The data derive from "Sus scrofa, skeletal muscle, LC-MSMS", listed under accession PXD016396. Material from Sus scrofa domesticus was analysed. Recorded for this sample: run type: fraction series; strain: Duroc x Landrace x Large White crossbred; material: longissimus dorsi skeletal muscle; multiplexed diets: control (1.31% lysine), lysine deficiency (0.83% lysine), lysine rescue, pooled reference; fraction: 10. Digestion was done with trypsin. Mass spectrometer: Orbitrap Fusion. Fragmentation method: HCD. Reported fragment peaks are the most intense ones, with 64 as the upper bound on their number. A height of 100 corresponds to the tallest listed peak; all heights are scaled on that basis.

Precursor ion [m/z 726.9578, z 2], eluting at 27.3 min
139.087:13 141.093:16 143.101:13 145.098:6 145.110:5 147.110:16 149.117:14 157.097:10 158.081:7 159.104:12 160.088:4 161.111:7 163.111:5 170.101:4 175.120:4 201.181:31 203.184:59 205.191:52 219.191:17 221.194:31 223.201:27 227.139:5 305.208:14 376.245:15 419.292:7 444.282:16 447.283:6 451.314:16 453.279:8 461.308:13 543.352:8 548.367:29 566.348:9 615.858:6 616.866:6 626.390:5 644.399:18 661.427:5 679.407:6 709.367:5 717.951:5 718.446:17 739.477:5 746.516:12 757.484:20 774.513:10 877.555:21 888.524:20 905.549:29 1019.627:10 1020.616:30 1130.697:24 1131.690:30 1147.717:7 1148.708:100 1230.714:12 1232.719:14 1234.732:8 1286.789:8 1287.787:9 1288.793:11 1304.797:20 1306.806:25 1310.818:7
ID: (+304.21)-RVTIMPK(+304.21)
Assignment confidence: 0.99
Modifications: an iTRAQ 8-plex tag on the N-terminus and an iTRAQ 8-plex tag on K7
Elemental formula: C51[13C]14H117N17[15N]2O15S
Mass error: -6.7 ppm
Intensity explained: 24%
Neutral mass: 1451.901 Da
Residues whose order the peaks leave open: V2-T3
Peak assignments:
| m/z | ion |
|---|---|
| 451.314 | y1 |
| 453.279 | b5(2+) |
| 461.308 | b1 |
| 543.352 | b2-NH3 |
| 548.367 | y2 |
| 644.399 | b3-NH3 |
| 661.427 | b3 |
| 679.407 | y3 |
| 717.951 | precursor-H2O(2+) |
| 718.446 | precursor-NH3(2+) |
| 746.516 | a4 |
| 757.484 | b4-NH3 |
| 774.513 | b4 |
| 877.555 | a5 |
| 888.524 | b5-NH3 |
| 905.549 | b5 |